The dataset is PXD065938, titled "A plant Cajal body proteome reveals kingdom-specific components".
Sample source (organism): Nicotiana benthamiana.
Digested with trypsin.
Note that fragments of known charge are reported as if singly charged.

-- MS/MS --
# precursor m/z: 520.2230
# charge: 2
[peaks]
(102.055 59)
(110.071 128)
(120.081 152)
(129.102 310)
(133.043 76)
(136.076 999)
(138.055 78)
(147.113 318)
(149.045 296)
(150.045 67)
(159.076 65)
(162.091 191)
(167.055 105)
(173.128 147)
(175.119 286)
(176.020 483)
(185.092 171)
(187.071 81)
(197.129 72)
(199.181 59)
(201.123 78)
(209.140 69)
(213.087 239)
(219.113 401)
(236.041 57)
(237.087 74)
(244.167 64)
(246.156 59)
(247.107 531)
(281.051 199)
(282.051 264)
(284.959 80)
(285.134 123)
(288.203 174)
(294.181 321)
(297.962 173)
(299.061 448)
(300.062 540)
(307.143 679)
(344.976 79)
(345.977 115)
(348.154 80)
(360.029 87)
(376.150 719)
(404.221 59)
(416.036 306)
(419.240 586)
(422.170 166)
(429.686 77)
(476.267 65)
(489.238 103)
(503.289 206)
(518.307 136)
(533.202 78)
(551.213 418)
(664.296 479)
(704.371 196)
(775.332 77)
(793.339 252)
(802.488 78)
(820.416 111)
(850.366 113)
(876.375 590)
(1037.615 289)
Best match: (+26)-YGEIEDC(cam)K [likely]
Observed mass: 1038.431 Da
Peak assignments: 102.055 E immonium | 129.102 y_1-H2O | 133.043 C(cam) immonium | 136.076 Y immonium | 147.113 y_1 | 162.091 a_1 | 219.113 a_2 | 247.107 b_2 | 307.143 y_2 | 348.154 a_3 | 376.150 b_3 | 422.170 y_3 | 489.238 b_4 | 533.202 y_4-H2O | 551.213 y_4 | 664.296 y_5 | 775.332 y_6-H2O | 793.339 y_6 | 850.366 y_7